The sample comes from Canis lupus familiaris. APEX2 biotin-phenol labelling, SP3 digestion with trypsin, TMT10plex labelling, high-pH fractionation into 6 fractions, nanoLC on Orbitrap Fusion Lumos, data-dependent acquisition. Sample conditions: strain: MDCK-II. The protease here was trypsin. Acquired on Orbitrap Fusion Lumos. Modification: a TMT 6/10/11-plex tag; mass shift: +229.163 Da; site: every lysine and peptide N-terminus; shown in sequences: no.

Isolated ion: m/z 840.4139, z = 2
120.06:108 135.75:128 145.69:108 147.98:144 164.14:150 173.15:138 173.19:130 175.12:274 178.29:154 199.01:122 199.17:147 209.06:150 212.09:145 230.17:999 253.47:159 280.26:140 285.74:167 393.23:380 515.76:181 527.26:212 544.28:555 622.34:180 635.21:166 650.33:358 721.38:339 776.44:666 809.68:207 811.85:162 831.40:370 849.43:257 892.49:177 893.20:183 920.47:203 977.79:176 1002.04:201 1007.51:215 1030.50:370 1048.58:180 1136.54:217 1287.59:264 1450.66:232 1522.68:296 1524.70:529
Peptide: YQEAQASEGPQSR
Assignment confidence: 98%
Formula: C67[13C]4H111N20[15N]O26; Calculated monoisotopic mass: 1678.8114 Da; Bonds covered: 8 of 12; Observed mass: 1678.813 Da; Residues the ladder does not order: Q2-E3, G9-S12
Explained peaks: 175.12: y1; 230.17: tag ion; 393.23: b1; 515.76: y10^2+; 527.26: y5-17; 544.28: y5; 622.34: a3; 650.33: b3; 721.38: b4; 831.40: y8; 849.43: b5; 920.47: b6; 1007.51: b7; 1030.50: y10; 1136.54: b8; 1287.59: y12